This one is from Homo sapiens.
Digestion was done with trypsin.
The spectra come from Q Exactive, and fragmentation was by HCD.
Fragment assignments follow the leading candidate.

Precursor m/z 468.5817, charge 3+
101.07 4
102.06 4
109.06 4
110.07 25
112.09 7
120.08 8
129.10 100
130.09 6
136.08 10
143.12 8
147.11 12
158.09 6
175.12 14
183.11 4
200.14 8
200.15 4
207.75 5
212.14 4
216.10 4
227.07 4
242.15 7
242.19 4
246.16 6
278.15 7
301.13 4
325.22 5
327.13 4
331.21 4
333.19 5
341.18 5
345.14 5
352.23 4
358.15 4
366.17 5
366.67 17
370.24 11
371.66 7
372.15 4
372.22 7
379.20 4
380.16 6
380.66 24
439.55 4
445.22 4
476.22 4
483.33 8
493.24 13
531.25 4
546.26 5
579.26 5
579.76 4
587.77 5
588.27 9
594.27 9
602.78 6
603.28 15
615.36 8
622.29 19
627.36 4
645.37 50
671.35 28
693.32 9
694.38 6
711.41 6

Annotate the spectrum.
129.10 -> y1-H2O, 622.29 -> y5, 493.24 -> y4, 147.11 -> y1, 370.24 -> b3, 693.32 -> y6, 483.33 -> b4, 278.15 -> y2, 694.38 -> b6-NH3, 130.09 -> y1-NH3, 711.41 -> b6, 352.23 -> b3-H2O, 101.07 -> immonium Q, 379.20 -> y3, 476.22 -> y4-NH3, 102.06 -> immonium E, 242.19 -> b2

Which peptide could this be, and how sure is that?
KIQINNAENTMK - 0.99

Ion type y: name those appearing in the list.
y1, y2, y3, y4, y5 and y6.

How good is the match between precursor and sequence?
The deviation from the calculated m/z of 468.5819 is -0.4 ppm.

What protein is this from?
Laminin subunit alpha-4 (LAMA4, Q16363), residues 336 to 347.

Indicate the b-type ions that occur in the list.
b2, b3, b4 and b6.